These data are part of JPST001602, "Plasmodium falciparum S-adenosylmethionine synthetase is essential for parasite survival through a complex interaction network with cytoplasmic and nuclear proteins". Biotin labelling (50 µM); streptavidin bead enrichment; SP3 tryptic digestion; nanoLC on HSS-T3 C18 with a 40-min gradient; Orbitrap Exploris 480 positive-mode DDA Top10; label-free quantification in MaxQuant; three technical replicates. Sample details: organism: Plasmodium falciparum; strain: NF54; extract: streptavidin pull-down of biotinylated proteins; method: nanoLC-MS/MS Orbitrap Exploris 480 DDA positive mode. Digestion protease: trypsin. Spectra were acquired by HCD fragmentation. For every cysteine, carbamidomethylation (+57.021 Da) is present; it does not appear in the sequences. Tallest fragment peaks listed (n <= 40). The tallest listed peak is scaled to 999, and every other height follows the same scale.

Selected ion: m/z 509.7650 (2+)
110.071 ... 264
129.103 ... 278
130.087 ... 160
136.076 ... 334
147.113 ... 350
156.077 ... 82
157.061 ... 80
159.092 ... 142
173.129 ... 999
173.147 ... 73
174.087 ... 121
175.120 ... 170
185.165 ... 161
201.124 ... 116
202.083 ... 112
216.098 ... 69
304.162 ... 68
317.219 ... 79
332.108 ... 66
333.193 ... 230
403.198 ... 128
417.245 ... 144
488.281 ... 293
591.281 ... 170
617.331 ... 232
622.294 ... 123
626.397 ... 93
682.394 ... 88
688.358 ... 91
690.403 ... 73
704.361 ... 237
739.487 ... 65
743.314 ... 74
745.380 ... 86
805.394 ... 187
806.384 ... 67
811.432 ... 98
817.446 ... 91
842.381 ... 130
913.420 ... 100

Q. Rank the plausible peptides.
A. NSLIEEWK
How sure: firm
Other contenders: none in contention

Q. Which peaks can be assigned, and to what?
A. y1-H2O+ 129.10 | y1-NH3+ 130.09 | y1+ 147.11 | immonium W 159.09 | a2+ 174.09 | b2+ 202.08 | y2+ 333.19 | y4+ 591.28 | y5+ 704.36 | y6+ 817.45

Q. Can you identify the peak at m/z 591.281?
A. m/z 591.281 is assigned as y4+, that is, the last 4 residues (EEWK), charge 1+.